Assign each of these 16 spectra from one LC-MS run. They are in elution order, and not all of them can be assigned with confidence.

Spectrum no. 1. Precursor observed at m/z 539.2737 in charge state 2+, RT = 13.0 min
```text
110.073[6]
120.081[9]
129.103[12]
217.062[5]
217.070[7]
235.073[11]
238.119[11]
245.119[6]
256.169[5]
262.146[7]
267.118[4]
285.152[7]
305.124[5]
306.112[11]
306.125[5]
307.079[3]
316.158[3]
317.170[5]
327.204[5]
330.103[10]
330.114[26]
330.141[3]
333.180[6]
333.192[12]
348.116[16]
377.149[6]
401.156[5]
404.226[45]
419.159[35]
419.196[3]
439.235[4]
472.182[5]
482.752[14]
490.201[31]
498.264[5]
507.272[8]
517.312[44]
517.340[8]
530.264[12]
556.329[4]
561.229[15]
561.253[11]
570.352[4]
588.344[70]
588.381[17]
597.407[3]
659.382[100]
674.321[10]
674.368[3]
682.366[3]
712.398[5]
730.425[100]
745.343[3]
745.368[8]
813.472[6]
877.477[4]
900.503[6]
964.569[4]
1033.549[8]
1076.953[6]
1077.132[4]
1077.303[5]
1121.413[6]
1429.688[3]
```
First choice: [Acetyl]-ASM[Oxidation]AAAIAASR
Conf.: almost certain
Not ruled out: n/a
Modified residues: acetylation on the N-terminus and oxidation on M3
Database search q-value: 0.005
Taxon: Homo sapiens
Observed mass: 1076.533 Da
Peak labels: 235.073 internal SM[Oxidation], 262.146 y2, 306.112 internal SM[Oxidation]A, 316.158 y3-NH3, 327.204 internal AAAI, 330.114 b3-H2O, 333.192 y3, 348.116 b3, 377.149 internal SM[Oxidation]AA, 401.156 b4-H2O, 404.226 y4, 419.159 b4, 439.235 y9^2, 472.182 b5-H2O, 482.752 y10^2, 490.201 b5, 507.272 precursor-CH4SO^2, 517.312 y5, 530.264 precursor-H2O^2, 561.229 b6, 588.344 y6, 659.382 y7, 674.321 b7, 712.398 y8-H2O, 730.425 y8, 745.343 b8

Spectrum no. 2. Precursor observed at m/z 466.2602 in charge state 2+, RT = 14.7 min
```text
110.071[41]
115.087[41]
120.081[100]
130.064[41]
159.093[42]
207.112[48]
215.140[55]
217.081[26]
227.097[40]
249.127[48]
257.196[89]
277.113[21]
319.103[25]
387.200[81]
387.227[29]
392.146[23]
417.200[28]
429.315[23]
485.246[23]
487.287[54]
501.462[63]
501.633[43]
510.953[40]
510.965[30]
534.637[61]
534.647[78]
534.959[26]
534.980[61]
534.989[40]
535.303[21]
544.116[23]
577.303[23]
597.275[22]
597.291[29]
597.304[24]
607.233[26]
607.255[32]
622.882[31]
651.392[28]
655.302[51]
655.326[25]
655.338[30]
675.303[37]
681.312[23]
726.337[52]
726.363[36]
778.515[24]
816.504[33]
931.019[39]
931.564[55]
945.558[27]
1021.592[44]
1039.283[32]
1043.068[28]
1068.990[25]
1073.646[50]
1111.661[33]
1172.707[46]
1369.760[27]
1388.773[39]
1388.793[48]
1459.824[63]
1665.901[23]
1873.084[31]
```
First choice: none found
Observed mass: 930.506 Da

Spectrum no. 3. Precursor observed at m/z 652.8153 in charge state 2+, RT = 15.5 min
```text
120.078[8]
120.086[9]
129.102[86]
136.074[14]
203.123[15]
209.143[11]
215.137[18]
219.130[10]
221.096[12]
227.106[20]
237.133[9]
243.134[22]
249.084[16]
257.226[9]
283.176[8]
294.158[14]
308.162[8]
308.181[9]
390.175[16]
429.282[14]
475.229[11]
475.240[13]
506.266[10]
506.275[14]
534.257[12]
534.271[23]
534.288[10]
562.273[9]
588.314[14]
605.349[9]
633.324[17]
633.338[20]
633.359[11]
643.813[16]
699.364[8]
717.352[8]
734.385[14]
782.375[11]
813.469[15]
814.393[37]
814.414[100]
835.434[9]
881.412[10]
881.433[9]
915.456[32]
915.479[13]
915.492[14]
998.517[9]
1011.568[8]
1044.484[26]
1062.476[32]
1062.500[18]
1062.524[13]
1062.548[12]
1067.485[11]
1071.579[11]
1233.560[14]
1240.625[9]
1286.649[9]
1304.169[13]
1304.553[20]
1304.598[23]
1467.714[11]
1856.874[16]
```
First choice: LEM[Oxidation]TPELGHVY
Conf.: almost certain
Not ruled out: n/a
Modified residues: oxidation on M3
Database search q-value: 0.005
Taxon: Homo sapiens
Observed mass: 1303.616 Da
Peak labels: 136.074 imm Y, 215.137 a2, 243.134 b2, 294.158 internal GHV, 390.175 b3, 475.229 y4, 534.271 internal PELGH, 562.273 b10^2, 588.314 y5, 633.338 internal PELGHV, 643.813 precursor-H2O^2, 717.352 y6, 814.414 y7, 915.456 y8, 1044.484 y9-H2O, 1062.500 y9

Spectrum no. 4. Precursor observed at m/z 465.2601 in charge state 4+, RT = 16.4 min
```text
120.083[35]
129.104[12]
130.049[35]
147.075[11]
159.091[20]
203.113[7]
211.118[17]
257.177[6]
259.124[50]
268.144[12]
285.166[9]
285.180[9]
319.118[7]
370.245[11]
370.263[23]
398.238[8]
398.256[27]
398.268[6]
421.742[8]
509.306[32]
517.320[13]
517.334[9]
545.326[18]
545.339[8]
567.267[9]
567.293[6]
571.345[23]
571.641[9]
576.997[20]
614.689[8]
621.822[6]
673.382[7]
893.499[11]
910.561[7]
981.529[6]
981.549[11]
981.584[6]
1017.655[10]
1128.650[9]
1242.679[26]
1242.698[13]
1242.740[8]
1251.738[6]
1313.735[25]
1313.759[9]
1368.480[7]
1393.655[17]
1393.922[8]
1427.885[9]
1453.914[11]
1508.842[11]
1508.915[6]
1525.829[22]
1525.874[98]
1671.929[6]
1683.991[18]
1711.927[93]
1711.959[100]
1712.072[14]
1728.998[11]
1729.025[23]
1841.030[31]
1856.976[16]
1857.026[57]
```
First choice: ARGIFAGARVVRGVDWQ
Conf.: highly likely
Not ruled out: n/a
Modified residues: none
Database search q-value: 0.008
Taxon: Homo sapiens
Observed mass: 1857.011 Da
Peak labels: 120.083 imm F, 130.049 y1-NH3, 147.075 y1, 159.091 imm W, 211.118 b2-NH3, 257.177 a3, 268.144 b3-NH3, 285.166 b3, 398.256 b4, 509.306 b15^3, 545.326 b5, 673.382 b7, 981.584 b10-H2O, 1242.679 y11, 1313.735 y12, 1508.842 b15-NH3, 1525.874 b15, 1711.959 b16

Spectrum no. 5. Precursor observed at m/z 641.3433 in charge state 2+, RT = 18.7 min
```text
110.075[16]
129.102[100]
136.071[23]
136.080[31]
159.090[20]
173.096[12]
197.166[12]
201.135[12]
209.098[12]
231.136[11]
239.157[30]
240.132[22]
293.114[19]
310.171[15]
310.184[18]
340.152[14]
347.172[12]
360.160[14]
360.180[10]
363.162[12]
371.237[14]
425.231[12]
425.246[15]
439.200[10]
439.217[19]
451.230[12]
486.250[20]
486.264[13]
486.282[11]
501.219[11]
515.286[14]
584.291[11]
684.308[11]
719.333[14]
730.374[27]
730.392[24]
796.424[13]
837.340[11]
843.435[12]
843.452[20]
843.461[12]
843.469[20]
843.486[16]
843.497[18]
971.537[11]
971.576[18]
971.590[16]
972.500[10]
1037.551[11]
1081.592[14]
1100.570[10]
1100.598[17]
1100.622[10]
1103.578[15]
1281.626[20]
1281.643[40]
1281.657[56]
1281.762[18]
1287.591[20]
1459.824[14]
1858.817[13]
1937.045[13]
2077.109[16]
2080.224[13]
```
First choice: KEIDMLLKEY
Conf.: highly likely
Not ruled out: n/a
Modified residues: none
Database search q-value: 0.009
Taxon: Homo sapiens
Observed mass: 1280.672 Da
Peak labels: 240.132 b2-H2O, 293.114 y2-H2O, 439.217 y3, 486.250 b4, 486.282 b8^2, 730.374 b6, 796.424 y6, 843.461 b7, 1100.598 b9

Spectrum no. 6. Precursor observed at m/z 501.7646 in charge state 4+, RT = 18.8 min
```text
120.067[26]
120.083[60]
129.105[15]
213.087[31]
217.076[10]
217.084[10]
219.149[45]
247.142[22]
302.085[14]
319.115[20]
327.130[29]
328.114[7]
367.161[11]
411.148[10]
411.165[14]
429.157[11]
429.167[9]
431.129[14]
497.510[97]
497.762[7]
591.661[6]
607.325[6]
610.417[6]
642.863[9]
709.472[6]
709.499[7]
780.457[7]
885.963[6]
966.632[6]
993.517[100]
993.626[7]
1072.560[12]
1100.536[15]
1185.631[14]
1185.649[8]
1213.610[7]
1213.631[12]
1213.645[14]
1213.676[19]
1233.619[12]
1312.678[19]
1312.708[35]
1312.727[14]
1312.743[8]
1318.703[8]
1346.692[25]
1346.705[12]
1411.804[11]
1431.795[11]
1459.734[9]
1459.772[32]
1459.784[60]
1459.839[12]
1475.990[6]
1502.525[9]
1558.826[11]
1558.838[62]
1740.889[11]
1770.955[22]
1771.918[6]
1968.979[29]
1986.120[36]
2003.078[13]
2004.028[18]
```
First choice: no confident match
Observed mass: 2003.029 Da

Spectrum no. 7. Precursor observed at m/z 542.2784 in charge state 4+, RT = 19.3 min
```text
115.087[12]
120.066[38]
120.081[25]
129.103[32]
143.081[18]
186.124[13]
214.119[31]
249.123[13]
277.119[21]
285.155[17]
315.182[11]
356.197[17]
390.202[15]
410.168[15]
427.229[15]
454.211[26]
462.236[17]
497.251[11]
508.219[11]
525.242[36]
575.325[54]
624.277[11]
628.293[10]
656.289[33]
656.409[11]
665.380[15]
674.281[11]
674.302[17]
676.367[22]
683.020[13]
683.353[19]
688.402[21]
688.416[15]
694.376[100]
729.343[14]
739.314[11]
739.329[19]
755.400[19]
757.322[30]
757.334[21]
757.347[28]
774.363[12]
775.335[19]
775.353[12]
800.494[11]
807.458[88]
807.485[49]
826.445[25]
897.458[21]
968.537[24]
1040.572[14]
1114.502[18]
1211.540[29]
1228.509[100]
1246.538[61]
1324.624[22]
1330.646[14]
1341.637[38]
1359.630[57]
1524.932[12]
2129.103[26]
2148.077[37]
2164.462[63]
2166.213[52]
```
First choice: unassigned
Observed mass: 2165.084 Da

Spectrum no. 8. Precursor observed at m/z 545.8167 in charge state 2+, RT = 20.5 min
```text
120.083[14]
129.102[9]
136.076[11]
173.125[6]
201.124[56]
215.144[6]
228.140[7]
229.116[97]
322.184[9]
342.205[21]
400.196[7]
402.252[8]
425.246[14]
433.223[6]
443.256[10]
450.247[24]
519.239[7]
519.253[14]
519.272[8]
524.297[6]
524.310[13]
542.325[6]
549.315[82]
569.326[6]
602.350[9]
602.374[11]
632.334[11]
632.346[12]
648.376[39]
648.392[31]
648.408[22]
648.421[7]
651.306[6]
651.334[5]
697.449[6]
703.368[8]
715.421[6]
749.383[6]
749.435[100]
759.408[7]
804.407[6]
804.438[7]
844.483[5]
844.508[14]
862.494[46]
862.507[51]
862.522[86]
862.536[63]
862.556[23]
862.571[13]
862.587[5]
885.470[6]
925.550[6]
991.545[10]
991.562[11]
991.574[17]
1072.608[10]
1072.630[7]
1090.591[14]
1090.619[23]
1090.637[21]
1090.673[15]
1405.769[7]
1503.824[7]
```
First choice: VELTVVQRF
Conf.: almost certain
Not ruled out: n/a
Modified residues: none
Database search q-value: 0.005
Taxon: Homo sapiens
Observed mass: 1089.619 Da
Peak labels: 120.083 imm F, 201.124 a2, 229.116 b2, 322.184 y2, 342.205 b3, 425.246 b4-H2O, 433.223 y3-NH3, 443.256 b4, 450.247 y3, 524.310 b5-H2O, 542.325 b5, 549.315 y4, 648.376 y5, 749.435 y6, 844.508 y7-H2O, 862.522 y7, 925.550 b8, 991.562 y8, 1090.637 precursor

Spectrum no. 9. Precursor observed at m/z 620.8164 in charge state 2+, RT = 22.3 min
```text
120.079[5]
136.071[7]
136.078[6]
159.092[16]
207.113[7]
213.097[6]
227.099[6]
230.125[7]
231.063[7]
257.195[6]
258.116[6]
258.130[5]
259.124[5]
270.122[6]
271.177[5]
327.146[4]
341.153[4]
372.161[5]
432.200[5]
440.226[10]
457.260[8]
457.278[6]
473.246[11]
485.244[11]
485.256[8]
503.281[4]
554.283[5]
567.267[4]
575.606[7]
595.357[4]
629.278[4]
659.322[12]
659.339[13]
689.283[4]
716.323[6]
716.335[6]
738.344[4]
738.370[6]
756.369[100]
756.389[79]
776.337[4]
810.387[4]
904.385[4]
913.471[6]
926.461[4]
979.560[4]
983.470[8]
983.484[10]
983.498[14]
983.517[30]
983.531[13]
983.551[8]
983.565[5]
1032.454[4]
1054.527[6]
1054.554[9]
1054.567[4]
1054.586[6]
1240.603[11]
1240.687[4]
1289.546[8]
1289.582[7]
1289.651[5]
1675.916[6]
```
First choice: WAGGLPWGGRSP
Conf.: almost certain
Not ruled out: n/a
Modified residues: none
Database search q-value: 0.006
Taxon: Homo sapiens
Observed mass: 1239.618 Da
Peak labels: 159.092 imm W, 230.125 a2, 372.161 b4, 473.246 y5, 485.256 b5, 554.283 b11-H2O^2, 659.322 y6, 738.370 y7-H2O, 756.369 y7, 926.461 y9, 983.498 y10, 1054.554 y11

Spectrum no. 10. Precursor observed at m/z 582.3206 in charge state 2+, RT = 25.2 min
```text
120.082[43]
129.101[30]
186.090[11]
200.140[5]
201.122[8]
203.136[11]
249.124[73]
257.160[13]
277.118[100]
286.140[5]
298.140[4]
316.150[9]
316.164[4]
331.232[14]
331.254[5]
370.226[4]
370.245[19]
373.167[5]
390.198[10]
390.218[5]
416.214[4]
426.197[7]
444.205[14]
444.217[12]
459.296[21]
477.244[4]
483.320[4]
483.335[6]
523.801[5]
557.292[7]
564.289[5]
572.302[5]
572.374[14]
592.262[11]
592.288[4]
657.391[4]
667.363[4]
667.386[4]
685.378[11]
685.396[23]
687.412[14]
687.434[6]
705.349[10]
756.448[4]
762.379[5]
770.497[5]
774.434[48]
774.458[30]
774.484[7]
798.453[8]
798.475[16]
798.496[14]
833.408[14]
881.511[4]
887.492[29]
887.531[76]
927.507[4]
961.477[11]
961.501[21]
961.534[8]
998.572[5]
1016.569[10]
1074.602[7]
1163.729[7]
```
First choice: FEISDIGAKIA
Conf.: almost certain
Not ruled out: n/a
Modified residues: none
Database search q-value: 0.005
Taxon: Homo sapiens
Observed mass: 1162.627 Da
Peak labels: 120.082 imm F, 200.140 internal AK, 201.122 internal IS, 203.136 y2, 249.124 a2, 257.160 internal GAK, 277.118 b2, 286.140 internal DIG, 298.140 internal ISD-H2O, 316.150 internal ISD, 331.232 y3, 370.245 internal IGAK, 390.198 b3, 459.296 y5, 572.374 y6, 592.262 b5, 687.412 y7, 705.349 b6, 762.379 b7, 774.434 y8, 833.408 b8, 887.531 y9, 961.501 b9, 1016.569 y10, 1074.602 b10

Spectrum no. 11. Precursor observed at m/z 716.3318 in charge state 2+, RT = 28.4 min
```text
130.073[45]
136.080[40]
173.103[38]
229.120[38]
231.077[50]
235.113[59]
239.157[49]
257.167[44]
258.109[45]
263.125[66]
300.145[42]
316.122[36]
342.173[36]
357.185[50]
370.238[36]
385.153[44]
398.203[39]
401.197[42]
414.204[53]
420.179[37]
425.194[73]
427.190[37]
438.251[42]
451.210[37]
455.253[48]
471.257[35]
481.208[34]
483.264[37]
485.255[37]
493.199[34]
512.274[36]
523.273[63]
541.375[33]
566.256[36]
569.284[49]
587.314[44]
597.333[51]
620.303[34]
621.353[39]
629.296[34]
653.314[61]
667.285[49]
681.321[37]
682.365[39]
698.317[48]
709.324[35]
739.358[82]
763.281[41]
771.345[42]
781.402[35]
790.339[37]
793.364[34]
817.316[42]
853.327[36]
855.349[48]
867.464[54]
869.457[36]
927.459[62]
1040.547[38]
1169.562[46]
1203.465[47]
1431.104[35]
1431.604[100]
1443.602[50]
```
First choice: no confident match
Observed mass: 1430.649 Da

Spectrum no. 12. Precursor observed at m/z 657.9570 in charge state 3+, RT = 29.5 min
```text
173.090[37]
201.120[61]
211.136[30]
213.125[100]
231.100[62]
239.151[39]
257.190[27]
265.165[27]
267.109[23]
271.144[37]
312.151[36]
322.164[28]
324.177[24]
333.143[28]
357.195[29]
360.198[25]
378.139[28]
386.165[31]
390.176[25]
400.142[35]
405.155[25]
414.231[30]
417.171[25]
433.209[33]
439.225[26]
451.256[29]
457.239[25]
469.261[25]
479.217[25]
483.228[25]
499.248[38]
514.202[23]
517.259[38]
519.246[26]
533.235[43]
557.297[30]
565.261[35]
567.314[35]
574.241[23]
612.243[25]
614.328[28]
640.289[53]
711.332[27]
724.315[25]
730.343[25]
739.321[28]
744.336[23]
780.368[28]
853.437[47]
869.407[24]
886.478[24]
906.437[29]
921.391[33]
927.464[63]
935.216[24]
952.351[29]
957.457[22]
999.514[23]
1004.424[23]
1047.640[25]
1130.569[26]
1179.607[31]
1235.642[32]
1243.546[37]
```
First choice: no reliable match
Observed mass: 1970.849 Da

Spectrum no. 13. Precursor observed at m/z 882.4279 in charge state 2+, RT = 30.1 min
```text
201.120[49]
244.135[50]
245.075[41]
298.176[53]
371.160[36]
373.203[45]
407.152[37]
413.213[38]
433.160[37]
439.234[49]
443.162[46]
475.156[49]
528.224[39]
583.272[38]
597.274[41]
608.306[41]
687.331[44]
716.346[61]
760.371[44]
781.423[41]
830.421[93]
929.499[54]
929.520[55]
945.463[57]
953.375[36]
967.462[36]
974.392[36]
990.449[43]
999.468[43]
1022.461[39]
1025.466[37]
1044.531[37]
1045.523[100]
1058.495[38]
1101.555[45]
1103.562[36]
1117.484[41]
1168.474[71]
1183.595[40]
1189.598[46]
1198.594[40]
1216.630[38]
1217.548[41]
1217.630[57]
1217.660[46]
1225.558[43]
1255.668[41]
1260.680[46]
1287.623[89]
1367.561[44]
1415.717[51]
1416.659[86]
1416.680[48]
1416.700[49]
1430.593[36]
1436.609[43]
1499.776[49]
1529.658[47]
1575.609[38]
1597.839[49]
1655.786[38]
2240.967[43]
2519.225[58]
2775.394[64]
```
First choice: LDFTAWNAAIGGAAGGGGTG
Conf.: less likely
Not ruled out: LEWHPPRETGGRDDV - less likely
Different peptides fit this precursor.
Observed mass: 1762.841 Da
Peak labels for the first candidate: 201.120 a2, 716.346 b6-H2O, 990.449 b9, 1103.562 b10, 1287.623 y16, 1416.700 b15

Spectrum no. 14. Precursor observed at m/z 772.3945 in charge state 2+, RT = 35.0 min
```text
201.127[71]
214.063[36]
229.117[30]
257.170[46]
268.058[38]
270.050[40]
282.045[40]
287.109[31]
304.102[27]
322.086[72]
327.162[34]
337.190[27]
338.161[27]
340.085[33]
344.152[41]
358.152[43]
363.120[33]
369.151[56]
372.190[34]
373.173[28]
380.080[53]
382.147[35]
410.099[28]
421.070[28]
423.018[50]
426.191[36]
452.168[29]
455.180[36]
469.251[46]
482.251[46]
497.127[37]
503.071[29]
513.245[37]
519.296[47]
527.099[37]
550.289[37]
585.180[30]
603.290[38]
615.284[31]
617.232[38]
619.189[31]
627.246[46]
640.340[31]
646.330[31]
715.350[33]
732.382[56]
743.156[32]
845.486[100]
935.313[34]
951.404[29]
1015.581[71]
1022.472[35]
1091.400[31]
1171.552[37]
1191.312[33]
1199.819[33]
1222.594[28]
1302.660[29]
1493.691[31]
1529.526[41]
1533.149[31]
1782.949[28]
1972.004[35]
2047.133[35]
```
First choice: unknown
Observed mass: 1542.774 Da

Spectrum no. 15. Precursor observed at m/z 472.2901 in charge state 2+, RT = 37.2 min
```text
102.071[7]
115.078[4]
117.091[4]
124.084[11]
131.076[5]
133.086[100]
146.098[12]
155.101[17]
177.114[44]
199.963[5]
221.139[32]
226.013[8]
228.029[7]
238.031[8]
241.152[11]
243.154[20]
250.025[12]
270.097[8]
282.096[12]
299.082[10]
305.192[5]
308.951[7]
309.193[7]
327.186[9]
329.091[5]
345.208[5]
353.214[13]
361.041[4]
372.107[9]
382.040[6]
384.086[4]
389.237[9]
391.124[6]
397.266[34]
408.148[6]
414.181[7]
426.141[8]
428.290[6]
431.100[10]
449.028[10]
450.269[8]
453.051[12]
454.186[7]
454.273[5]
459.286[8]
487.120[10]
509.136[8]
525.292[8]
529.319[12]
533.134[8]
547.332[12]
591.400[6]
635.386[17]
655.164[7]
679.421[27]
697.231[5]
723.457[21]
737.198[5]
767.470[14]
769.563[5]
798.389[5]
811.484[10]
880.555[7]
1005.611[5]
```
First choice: not identified
Observed mass: 942.566 Da

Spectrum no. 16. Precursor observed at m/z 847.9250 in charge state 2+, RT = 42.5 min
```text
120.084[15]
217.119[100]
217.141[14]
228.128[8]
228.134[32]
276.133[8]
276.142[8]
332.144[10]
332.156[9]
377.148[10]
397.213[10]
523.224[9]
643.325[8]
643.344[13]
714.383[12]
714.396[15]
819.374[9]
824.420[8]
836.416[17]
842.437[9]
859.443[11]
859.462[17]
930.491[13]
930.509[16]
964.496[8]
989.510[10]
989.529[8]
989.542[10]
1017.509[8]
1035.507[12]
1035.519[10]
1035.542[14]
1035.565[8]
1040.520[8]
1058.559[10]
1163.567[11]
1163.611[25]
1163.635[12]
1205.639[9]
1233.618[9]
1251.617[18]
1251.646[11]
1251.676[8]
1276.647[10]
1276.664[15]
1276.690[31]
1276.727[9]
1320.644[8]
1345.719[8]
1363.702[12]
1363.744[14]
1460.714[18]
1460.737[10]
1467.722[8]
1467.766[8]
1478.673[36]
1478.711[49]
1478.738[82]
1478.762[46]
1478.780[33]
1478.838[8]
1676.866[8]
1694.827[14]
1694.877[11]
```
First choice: GRM[Oxidation]KIYTELPASDTP
Conf.: less likely
Not ruled out: n/a
Observed mass: 1693.835 Da
Peak labels: 217.119 y2, 332.144 y3, 1205.639 b10, 1276.664 b11, 1345.719 b12-H2O, 1363.702 b12, 1460.714 b13-H2O, 1478.738 b13

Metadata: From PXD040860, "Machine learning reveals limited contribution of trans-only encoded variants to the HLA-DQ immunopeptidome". Sample: Homo sapiens. Conditions of this sample: run type: fraction series; strain: IHW09090; material: HLA-homozygous B lymphoblastoid cells; medium: RPMI with 15% fetal bovine serum and sodium pyruvate; extract: HLA-DQ-bound peptides (SPVL3 antibody affinity eluate); fraction: RP-HPLC fraction 22. Protease treatment was omitted before the peptides were measured. Measured on TripleTOF 5600.